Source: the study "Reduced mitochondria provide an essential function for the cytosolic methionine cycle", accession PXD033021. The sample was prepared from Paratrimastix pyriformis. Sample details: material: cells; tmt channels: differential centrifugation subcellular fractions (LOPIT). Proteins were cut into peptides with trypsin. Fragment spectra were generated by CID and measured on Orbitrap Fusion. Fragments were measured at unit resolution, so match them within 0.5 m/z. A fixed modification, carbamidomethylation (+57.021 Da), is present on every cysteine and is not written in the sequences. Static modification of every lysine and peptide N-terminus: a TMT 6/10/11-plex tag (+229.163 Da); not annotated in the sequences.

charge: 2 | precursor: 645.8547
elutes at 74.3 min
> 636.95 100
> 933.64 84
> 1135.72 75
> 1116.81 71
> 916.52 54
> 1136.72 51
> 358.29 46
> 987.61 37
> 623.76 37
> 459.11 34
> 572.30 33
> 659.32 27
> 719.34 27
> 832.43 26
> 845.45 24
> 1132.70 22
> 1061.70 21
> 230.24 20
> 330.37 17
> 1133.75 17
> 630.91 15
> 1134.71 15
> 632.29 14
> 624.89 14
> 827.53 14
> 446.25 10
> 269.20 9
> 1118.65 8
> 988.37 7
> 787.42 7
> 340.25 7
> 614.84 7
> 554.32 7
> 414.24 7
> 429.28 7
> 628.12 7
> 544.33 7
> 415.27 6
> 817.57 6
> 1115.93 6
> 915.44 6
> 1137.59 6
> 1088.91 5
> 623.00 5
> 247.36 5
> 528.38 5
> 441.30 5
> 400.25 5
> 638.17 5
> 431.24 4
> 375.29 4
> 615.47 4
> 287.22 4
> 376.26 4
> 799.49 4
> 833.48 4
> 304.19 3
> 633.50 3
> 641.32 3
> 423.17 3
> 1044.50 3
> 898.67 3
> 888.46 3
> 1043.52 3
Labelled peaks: y2 304.19; y3 375.29; y4 446.25; y5 632.29; y6 719.34; y7 832.43; y8 933.64; b1 358.29; b2 459.11; b3 572.30; b4 659.32; b5 845.45; b6 916.52; b7 987.61; b8 1116.81; y2-NH3 287.22; y4-NH3 429.28; y8-H2O 915.44; b2-H2O 441.30; b3-H2O 554.32; b4-H2O 641.32; b5-H2O 827.53; a1 330.37; a2 431.24; a3 544.33; precursor-H2O++ 636.95; y7 13C 833.48
Putative peptide: QTLSWAAER
How sure: almost certain
PTMs: only the fixed ones; Error: +1.4 ppm; Cleavages seen: 8 of 8; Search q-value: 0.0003; Measured neutral mass: 1289.695 Da; Order not shown by the fragments: none